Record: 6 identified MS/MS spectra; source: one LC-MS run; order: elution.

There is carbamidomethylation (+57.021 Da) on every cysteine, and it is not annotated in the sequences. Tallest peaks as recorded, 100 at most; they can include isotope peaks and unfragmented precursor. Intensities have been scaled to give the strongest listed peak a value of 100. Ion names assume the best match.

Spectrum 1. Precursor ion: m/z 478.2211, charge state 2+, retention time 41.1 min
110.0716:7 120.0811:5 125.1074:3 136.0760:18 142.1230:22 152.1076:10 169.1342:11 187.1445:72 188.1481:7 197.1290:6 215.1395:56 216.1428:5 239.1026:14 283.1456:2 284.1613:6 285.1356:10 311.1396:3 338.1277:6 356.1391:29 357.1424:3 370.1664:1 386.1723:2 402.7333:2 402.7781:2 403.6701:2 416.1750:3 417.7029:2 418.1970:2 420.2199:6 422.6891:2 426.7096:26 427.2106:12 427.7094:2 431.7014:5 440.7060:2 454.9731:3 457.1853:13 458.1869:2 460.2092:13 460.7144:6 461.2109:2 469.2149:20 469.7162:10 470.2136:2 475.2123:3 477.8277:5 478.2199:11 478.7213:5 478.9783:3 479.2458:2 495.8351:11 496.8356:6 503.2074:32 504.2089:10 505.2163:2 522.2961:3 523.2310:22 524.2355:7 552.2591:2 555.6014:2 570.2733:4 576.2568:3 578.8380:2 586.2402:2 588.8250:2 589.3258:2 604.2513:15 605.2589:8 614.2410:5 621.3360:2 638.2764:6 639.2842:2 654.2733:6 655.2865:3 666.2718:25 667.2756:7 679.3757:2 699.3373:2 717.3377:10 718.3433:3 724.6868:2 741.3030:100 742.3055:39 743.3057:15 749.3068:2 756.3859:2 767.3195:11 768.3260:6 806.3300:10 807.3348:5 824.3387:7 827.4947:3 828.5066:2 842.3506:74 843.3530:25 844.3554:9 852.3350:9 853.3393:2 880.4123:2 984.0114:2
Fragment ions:
239.1026,y2 +YG
386.1723,y3 +F
523.2310,y4 +H
654.2733,y5 +M
741.3030,y6 +S
842.3506,y7 +T
215.1395,b2 +LT
570.2733,b5 +SMH
717.3377,b6 +F
880.4123,b7 +Y
440.7060,b7(2+)
824.3387,y7-18
197.1290,b2-18
284.1613,b3-18
552.2591,b5-18
699.3373,b6-18
431.7014,b7-18(2+)
187.1445,a2
469.2149,precursor-18(2+)
478.2199,precursor(2+)
283.1456,internal-FY-28
285.1356,internal-HF
311.1396,internal-FY
338.1277,internal-SMH-18
356.1391,internal-SMH
416.1750,internal-MHF
457.1853,internal-TSMH
503.2074,internal-SMHF
110.0716,H immonium
120.0811,F immonium
136.0760,Y immonium
188.1481,a2 13C
216.1428,b2 13C
357.1424,internal-SMH 13C
458.1869,internal-TSMH 13C
469.7162,precursor-18(2+) 13C
470.2136,precursor-18(2+) 13C2
478.7213,precursor(2+) 13C
504.2089,internal-SMHF 13C
505.2163,internal-SMHF 13C2
524.2355,y4 13C
718.3433,b6 13C
742.3055,y6 13C
743.3057,y6 13C2
843.3530,y7 13C
844.3554,y7 13C2
Candidates:
#1 LTSMHFYG	99%
Calculated monoisotopic mass: 954.4269 Da; Species: Homo sapiens; Precursor neutral mass: 954.428 Da; Order taken from the database: none

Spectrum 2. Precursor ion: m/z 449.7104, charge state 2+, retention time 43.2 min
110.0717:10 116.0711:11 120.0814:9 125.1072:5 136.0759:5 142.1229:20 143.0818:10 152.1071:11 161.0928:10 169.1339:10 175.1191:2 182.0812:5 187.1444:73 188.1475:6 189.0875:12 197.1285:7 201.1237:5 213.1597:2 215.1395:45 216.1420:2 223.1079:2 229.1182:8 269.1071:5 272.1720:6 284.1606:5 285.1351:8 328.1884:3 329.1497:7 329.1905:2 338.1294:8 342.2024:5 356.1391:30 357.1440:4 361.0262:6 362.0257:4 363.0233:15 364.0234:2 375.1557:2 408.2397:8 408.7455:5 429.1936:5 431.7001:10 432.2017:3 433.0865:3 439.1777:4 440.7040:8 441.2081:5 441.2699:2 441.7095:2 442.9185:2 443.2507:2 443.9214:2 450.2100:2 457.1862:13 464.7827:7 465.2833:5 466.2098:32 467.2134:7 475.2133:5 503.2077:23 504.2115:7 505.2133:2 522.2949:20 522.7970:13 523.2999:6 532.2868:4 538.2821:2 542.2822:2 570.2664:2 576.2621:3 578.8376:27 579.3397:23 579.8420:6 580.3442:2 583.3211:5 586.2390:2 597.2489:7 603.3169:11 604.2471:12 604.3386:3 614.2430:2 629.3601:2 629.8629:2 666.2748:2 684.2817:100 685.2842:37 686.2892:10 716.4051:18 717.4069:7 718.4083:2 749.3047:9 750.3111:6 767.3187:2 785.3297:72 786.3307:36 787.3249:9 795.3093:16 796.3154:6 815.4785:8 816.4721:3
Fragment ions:
182.0812,y1 +Y
329.1497,y2 +F
466.2098,y3 +H
597.2489,y4 +M
684.2817,y5 +S
785.3297,y6 +T
215.1395,b2 +LT
570.2664,b5 +SMH
666.2748,y5-18
767.3187,y6-18
197.1285,b2-18
284.1606,b3-18
187.1444,a2
440.7040,precursor-18(2+)
161.0928,internal-TS-28
189.0875,internal-TS
269.1071,internal-MH
285.1351,internal-HF
338.1294,internal-SMH-18
356.1391,internal-SMH
457.1862,internal-TSMH
503.2077,internal-SMHF
110.0717,H immonium
120.0814,F immonium
136.0759,Y immonium
188.1475,a2 13C
216.1420,b2 13C
357.1440,internal-SMH 13C
441.2081,precursor-18(2+) 13C
441.7095,precursor-18(2+) 13C2
467.2134,y3 13C
504.2115,internal-SMHF 13C
505.2133,internal-SMHF 13C2
685.2842,y5 13C
686.2892,y5 13C2
786.3307,y6 13C
Candidates:
#1 LTSMHFY	99%
Calculated monoisotopic mass: 897.4055 Da; Species: Homo sapiens; Precursor neutral mass: 897.406 Da; Order taken from the database: none

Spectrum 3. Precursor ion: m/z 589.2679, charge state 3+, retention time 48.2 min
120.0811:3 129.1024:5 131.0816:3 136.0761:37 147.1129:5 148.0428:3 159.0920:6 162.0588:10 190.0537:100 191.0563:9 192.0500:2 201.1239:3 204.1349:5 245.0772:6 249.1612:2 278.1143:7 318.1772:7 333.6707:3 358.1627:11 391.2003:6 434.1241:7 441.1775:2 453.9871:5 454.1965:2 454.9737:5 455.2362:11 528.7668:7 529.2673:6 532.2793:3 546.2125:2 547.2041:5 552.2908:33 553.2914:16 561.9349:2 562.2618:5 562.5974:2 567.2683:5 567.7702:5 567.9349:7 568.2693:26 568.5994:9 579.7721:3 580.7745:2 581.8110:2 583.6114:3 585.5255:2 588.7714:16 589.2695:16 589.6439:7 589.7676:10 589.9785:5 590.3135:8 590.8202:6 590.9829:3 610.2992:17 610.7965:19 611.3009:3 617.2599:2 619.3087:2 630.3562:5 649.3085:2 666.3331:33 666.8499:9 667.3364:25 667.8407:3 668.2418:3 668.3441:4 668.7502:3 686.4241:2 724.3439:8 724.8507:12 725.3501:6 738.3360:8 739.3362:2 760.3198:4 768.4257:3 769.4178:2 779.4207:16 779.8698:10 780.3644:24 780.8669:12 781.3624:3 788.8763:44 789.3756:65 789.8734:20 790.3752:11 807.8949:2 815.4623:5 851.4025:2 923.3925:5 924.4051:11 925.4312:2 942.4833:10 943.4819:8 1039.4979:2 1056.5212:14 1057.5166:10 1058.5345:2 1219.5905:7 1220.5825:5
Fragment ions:
147.1129,y1 +K
204.1349,y2 +G
318.1772,y3 +N
455.2362,y4 +H
552.2908,y5 +P
666.3331,y6 +N
333.6707,y6(2+)
779.4207,y7 +I
942.4833,y8 +Y
1056.5212,y9 +N
528.7668,y9(2+)
1219.5905,y10 +Y
610.2992,y10(2+)
788.8763,y13(2+) +EDL
190.0537,b1 +[Acetyl]-M[Oxidation]
434.1241,b3 +ED
547.2041,b4 +L
129.1024,y1-18
649.3085,y6-17
1039.4979,y9-17
779.8698,y13-18(2+)
780.3644,y13-17(2+)
760.3198,b6-64
162.0588,a1
567.9349,precursor-64(3+)
589.2695,precursor(3+)
245.0772,internal-ED
278.1143,internal-YN
358.1627,internal-EDL
391.2003,internal-LYN
441.1775,internal-YNY
136.0761,Y immonium
191.0563,b1 13C
529.2673,y9(2+) 13C
553.2914,y5 13C
610.7965,y10(2+) 13C
611.3009,y10(2+) 13C2
667.3364,y6 13C
668.3441,y6 13C2
780.8669,y13-17(2+) 13C
781.3624,y13-17(2+) 13C2
789.3756,y13(2+) 13C
789.8734,y13(2+) 13C2
790.3752,y13(2+) 13C3
943.4819,y8 13C
1057.5166,y9 13C
Candidates:
#1 [Acetyl]-M[Oxidation]EDLYNYINPHNGK	99%
Calculated monoisotopic mass: 1764.7777 Da; Species: Homo sapiens; Precursor neutral mass: 1764.782 Da; Order taken from the database: E2-D3

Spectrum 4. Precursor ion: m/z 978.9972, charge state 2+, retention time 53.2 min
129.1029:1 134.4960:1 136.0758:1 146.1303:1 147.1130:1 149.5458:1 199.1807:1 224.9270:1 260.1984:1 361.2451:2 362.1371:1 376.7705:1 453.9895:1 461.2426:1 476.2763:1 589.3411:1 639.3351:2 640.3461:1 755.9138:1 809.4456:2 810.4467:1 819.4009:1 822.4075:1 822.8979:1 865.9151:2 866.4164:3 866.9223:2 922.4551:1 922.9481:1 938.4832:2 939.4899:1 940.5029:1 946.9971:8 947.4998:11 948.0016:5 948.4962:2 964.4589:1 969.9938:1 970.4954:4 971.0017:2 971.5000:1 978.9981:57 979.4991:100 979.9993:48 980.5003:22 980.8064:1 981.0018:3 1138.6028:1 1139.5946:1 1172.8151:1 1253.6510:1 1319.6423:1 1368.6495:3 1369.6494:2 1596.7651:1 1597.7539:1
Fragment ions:
147.1130,y1 +K
260.1984,y2 +L
361.2451,y3 +T
476.2763,y4 +D
639.3351,y5 +Y
809.4456,y7 +GI
938.4832,y8 +E
1138.6028,y10 +SI
1253.6510,y11 +D
1368.6495,y12 +D
822.4075,y14(2+) +M[Oxidation]K
865.9151,y15(2+) +S
922.4551,y16(2+) +L
461.2426,b4
589.3411,b5 +K
819.4009,b7 +DD
1596.7651,b14
129.1029,y1-18
199.1807,a2
946.9971,precursor-64(2+)
969.9938,precursor-18(2+)
970.4954,precursor-17(2+)
978.9981,precursor(2+)
136.0758,Y immonium
810.4467,y7 13C
866.4164,y15(2+) 13C
866.9223,y15(2+) 13C2
939.4899,y8 13C
947.4998,precursor-64(2+) 13C
948.0016,precursor-64(2+) 13C2
948.4962,precursor-64(2+) 13C3
971.0017,precursor-17(2+) 13C
971.5000,precursor-17(2+) 13C2
979.4991,precursor(2+) 13C
979.9993,precursor(2+) 13C2
980.5003,precursor(2+) 13C3
1369.6494,y12 13C
Candidates:
#1 LLSM[Oxidation]KDDSIEGIYDTLK	99%
Calculated monoisotopic mass: 1955.9762 Da; Species: Homo sapiens; Precursor neutral mass: 1955.980 Da; Order taken from the database: S8-I9, G11-I12

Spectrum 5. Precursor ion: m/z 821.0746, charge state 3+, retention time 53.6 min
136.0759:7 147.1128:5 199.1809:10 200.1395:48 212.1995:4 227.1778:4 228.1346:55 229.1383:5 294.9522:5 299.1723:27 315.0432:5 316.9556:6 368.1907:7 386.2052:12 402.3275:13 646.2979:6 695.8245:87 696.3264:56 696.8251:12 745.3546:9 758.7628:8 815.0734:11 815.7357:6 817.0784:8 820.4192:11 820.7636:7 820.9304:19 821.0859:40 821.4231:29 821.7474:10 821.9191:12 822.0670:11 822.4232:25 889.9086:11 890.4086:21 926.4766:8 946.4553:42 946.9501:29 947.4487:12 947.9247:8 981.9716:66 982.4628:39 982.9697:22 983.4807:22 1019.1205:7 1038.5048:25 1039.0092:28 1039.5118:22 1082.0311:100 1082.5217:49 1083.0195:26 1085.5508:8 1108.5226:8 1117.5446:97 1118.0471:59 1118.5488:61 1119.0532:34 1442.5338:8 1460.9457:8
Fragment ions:
147.1128,y1 +K
889.9086,y14(2+)
946.4553,y15(2+) +L
981.9716,y16(2+) +A
1038.5048,y17(2+) +L
1082.0311,y18(2+) +S
1117.5446,y19(2+) +A
228.1346,b2 +NL
299.1723,b3 +A
386.2052,b4 +S
1085.5508,y19-64(2+)
368.1907,b4-18
926.4766,b9-18
200.1395,a2
815.0734,precursor-18(3+)
136.0759,Y immonium
229.1383,b2 13C
890.4086,y14(2+) 13C
946.9501,y15(2+) 13C
947.4487,y15(2+) 13C2
1039.0092,y17(2+) 13C
1039.5118,y17(2+) 13C2
1118.0471,y19(2+) 13C
1118.5488,y19(2+) 13C2
1119.0532,y19(2+) 13C3
Candidates:
#1 NLASLALNM[Oxidation]YVTSEHTYDFKK	90%
Calculated monoisotopic mass: 2460.1995 Da; Species: Homo sapiens; Precursor neutral mass: 2460.202 Da; Order taken from the database: N1-L2, N8-K20

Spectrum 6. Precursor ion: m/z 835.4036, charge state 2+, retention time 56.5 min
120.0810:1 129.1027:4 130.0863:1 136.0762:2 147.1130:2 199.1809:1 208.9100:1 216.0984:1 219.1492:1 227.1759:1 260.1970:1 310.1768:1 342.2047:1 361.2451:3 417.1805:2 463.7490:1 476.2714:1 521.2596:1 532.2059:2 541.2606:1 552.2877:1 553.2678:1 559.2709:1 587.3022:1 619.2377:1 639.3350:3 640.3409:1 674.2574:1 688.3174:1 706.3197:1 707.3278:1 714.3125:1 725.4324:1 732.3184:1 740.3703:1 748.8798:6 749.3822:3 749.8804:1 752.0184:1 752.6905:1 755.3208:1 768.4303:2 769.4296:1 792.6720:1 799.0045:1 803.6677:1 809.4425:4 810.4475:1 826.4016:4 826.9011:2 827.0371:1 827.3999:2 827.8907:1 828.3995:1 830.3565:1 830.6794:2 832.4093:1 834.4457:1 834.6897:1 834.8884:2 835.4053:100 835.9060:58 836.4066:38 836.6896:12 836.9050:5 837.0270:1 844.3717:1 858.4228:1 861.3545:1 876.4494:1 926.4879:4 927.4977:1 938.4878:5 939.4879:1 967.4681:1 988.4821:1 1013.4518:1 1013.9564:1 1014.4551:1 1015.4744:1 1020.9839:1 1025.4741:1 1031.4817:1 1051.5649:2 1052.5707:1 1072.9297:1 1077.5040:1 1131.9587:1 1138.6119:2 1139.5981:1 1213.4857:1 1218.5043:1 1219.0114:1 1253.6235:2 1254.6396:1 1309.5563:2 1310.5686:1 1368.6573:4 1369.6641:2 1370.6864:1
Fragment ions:
147.1130,y1 +K
260.1970,y2 +L
361.2451,y3 +T
476.2714,y4 +D
639.3350,y5 +Y
809.4425,y7 +GI
938.4878,y8 +E
1051.5649,y9 +I
1138.6119,y10 +S
1253.6235,y11 +D
1368.6573,y12 +D
748.8798,y13(2+) +K
417.1805,b3 +[Acetyl]-MKD
532.2059,b4 +D
619.2377,b5 +S
732.3184,b6 +I
861.3545,b7 +E
1031.4817,b9 +GI
1309.5563,b11 +YD
129.1027,y1-18
130.0863,y1-17
740.3703,y13-17(2+)
714.3125,b6-18
1013.4518,b9-18
826.4016,precursor-18(2+)
835.4053,precursor(2+)
136.0762,Y immonium
640.3409,y5 13C
749.3822,y13(2+) 13C
749.8804,y13(2+) 13C2
810.4475,y7 13C
826.9011,precursor-18(2+) 13C
827.3999,precursor-18(2+) 13C2
835.9060,precursor(2+) 13C
836.4066,precursor(2+) 13C2
836.9050,precursor(2+) 13C3
939.4879,y8 13C
1014.4551,b9-18 13C
1052.5707,y9 13C
1310.5686,b11 13C
1369.6641,y12 13C
Candidates:
#1 [Acetyl]-MKDDSIEGIYDTLK	99%
Calculated monoisotopic mass: 1668.7917 Da; Species: Homo sapiens; Precursor neutral mass: 1668.793 Da; Order taken from the database: G8-I9

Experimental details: Species of origin: Homo sapiens. Frag. method: HCD.